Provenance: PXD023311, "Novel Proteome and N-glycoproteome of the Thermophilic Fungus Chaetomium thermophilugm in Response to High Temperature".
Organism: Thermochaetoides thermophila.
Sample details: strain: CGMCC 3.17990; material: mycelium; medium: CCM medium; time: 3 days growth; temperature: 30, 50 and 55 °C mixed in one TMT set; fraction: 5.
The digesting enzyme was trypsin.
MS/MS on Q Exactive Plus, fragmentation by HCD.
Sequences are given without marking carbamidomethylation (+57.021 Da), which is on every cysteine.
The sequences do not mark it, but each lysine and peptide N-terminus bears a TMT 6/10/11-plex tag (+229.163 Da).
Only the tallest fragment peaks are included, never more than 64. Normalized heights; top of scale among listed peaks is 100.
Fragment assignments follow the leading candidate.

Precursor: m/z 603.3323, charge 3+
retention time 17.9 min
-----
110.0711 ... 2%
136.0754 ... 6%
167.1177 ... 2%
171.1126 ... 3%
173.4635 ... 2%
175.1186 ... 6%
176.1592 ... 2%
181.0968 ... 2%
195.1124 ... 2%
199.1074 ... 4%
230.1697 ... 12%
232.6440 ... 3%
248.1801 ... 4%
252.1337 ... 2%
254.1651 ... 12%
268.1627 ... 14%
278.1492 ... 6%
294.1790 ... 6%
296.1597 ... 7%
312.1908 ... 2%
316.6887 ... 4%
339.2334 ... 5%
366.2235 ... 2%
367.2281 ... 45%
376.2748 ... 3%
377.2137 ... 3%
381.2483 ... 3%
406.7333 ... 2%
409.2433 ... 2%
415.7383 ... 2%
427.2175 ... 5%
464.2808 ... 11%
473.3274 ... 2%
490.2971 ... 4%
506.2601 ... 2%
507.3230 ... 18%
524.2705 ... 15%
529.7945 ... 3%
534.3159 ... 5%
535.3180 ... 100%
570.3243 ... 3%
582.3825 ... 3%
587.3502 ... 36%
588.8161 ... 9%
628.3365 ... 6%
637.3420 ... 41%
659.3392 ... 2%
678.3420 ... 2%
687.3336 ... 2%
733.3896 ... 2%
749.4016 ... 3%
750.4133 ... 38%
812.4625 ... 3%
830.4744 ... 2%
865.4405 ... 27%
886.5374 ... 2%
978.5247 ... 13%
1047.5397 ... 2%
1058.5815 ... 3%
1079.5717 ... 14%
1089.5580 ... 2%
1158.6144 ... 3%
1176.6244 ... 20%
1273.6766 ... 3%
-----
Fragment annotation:
| m/z | ion |
|---|---|
| 110.0711 | imm. H |
| 136.0754 | imm. Y |
| 167.1177 | internal-PP-CO |
| 171.1126 | internal-PT-CO |
| 175.1186 | y1 |
| 181.0968 | internal-PT-H2O |
| 195.1124 | internal-PP |
| 199.1074 | internal-PT |
| 230.1697 | tag ion |
| 232.6440 | b2 2+ |
| 268.1627 | b3 2+ |
| 278.1492 | internal-PPT-H2O |
| 294.1790 | y5 2+ |
| 296.1597 | internal-PPT |
| 312.1908 | internal-PTI |
| 316.6887 | b4 2+ |
| 339.2334 | a1 |
| 367.2281 | b1 |
| 377.2137 | y3 |
| 406.7333 | b6-H2O 2+ |
| 409.2433 | internal-PPTI |
| 415.7383 | b6 2+ |
| 427.2175 | internal-PTID |
| 464.2808 | b2 |
| 490.2971 | y4 |
| 507.3230 | a3 |
| 524.2705 | internal-PPTID |
| 529.7945 | b8 2+ |
| 535.3180 | b3 |
| 570.3243 | y5-NH3 |
| 587.3502 | y5 |
| 588.8161 | y10 2+ |
| 628.3365 | y11-H2O 2+ |
| 637.3420 | y11 2+ |
| 687.3336 | internal-PPTIDY |
| 733.3896 | y6-NH3 |
| 750.4133 | y6 |
| 812.4625 | b6-H2O |
| 830.4744 | b6 |
| 865.4405 | y7 |
| 978.5247 | y8 |
| 1058.5815 | b8 |
| 1079.5717 | y9 |
| 1158.6144 | y10-H2O |
| 1176.6244 | y10 |
| 1273.6766 | y11 |
Ranked matches: {"HPAPPTIDYPLTTR": "99%"}
Modifications: only the fixed ones
Calculated monoisotopic mass: 1806.9831 Da
Explained intensity: 91%
Backbone bonds with an ion: 12 of 13
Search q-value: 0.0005
From protein: Uncharacterized protein (CTHT_0013550, G0S1G8)
Order taken from the database: none